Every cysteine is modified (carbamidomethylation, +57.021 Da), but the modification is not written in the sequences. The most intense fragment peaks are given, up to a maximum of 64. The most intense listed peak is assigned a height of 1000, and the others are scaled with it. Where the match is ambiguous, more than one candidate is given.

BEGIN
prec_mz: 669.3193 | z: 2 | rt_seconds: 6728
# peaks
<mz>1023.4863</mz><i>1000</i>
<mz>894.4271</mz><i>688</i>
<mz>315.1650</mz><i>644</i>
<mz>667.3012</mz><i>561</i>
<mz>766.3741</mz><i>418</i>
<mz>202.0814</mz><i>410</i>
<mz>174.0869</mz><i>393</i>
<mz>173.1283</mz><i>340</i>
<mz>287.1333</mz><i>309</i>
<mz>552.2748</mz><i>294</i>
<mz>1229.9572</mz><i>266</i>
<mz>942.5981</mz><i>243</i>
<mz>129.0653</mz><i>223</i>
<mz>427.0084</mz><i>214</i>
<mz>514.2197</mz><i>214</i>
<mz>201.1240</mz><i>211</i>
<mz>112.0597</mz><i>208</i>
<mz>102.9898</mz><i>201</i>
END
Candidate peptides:
- NSLEQVDEFTR: very strong
Modified residues: none; Molecular formula: C56H88N16O22; Monoisotopic mass: 1336.6259 Da; Precursor error: -1.4 ppm; Backbone bonds with an ion: 6 of 10; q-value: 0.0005; Observed mass: 1336.624 Da
Peak labels: 894.4271 = y7; 315.1650 = b3; 667.3012 = y5; 766.3741 = y6; 202.0814 = b2; 174.0869 = a2; 173.1283 = internal-SL-CO; 552.2748 = y4; 201.1240 = internal-SL

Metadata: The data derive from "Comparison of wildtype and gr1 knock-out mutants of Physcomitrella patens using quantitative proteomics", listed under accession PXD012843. Source organism: Physcomitrium patens. The sample: material: protonema; treatment: high light; time: 1 h; mixed genotypes: wild type background (plastid roGFP2 sensor line) and gr1 knockout. Cleavage enzyme: trypsin. MS2 spectra: HCD, acquired on Q Exactive.